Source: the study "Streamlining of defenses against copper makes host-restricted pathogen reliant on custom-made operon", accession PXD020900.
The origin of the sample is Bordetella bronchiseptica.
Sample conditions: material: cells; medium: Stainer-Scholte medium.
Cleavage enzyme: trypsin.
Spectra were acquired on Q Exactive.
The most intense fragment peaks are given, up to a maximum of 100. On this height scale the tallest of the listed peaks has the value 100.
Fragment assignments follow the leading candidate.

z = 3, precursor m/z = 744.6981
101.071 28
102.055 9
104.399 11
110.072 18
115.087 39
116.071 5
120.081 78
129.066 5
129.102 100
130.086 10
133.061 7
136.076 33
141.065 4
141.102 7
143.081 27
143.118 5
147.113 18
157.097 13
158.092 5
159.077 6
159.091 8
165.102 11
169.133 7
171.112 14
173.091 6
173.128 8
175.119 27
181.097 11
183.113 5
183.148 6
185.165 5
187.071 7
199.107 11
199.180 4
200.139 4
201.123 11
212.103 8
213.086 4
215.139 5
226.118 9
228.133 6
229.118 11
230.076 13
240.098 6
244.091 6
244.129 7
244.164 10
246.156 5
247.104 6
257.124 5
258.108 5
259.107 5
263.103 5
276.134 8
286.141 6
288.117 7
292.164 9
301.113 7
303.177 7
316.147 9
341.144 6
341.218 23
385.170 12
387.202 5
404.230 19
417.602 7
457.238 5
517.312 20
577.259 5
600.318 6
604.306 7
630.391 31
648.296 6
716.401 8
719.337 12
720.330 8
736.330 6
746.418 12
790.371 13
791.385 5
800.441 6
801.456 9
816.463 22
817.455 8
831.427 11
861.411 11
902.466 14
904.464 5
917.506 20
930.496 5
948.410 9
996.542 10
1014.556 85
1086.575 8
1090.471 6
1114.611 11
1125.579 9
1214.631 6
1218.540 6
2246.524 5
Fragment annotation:
mz,ion
101.071,immonium Q
115.087,a2
120.081,immonium F
143.081,b2
158.092,y1-NH3
175.119,y1
257.124,internal AAN
258.108,internal ADA
288.117,internal TAD
301.113,internal AND
303.177,y2
341.144,internal DQP
385.170,internal PTAD
387.202,y3-NH3
404.230,y3
517.312,y4
604.306,b6
630.391,y5
719.337,b7
790.371,b8
816.463,y7
861.411,b9
917.506,y8
996.542,y9-H2O
1014.556,y9
1090.471,b11
1125.579,y10-NH3
1218.540,b12
ID: AAFDKADAANDQPTADLLTQR [near certain, 99%]
Mods: none
Error: -4.2 ppm
Bonds covered: 14 of 20
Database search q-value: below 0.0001
Protein: Ferritin-like protein (L490_2750, A0ABR4RIY4)
Measured neutral mass: 2231.072 Da
Order taken from the database: F3-A6, N10-D11, A15-D16